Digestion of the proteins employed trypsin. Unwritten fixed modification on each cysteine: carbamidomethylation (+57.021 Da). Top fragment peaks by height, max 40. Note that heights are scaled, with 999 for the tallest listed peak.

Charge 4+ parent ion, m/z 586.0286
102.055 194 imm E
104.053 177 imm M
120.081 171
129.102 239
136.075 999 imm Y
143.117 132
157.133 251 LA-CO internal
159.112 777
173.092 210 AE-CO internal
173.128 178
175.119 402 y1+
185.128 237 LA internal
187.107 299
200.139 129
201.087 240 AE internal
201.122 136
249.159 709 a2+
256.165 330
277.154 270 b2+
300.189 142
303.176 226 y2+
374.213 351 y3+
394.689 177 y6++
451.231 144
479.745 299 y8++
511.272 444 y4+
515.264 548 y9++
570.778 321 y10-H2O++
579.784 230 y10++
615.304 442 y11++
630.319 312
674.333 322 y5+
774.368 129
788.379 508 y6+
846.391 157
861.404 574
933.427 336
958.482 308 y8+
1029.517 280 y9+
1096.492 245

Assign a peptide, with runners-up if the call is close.
LYSSMSDTNLAEAGLNYHAQR
Estimated confidence: 99%

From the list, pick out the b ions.
b2.